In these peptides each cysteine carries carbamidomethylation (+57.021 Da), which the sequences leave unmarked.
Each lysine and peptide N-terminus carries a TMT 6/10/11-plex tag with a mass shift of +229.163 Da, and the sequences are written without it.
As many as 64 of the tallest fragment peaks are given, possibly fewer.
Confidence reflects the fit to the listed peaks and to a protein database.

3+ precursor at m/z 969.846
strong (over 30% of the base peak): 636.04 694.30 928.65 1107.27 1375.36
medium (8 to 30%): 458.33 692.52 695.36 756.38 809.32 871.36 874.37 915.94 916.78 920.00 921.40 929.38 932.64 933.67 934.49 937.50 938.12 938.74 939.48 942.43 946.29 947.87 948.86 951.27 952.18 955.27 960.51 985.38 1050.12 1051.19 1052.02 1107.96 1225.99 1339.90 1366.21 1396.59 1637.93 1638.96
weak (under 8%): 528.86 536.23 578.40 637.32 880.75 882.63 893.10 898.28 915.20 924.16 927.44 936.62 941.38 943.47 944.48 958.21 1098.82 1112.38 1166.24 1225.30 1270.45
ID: VEGPSKVDIQTEDLEDGTCK [confident]
Explained intensity: 50%
Backbone bonds with an ion: 13 of 19
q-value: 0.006
Species: Homo sapiens
Precursor neutral mass: 2906.516 Da
Order not fixed by the main ion series: V1-E2, G3-K6, T11-E12, C19-K20
What each peak is: 458.33: b2, 528.86: b6^2+, 536.23: y2, 578.40: b7^2+, 636.04: b8^2+, 637.32: y3, 692.52: b9^2+, 694.30: y4, 695.36: y4 isotope, 756.38: b10^2+, 809.32: y5, 871.36: b12^2+, 920.00: b13-H2O^2+, 921.40: y6-NH3, 928.65: b13^2+, 985.38: b14^2+, 1050.12: b15^2+, 1107.27: b16^2+, 1225.99: y18^2+, 1270.45: b8, 1396.59: y10, 1637.93: y12, 1638.96: y12 isotope

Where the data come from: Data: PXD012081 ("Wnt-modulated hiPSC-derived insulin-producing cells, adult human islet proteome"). Sample origin: Homo sapiens. The sample: run type: fraction series; material: hiPSC-derived pancreatic endocrine cells and adult pancreatic islets (mixed in TMT pool); extract: basic pH reversed-phase peptide fraction. Proteins were cut into peptides with trypsin. The instrument in this experiment was Orbitrap Fusion; ions were fragmented by CID. Fragments were measured at unit resolution, so match them within 0.5 m/z.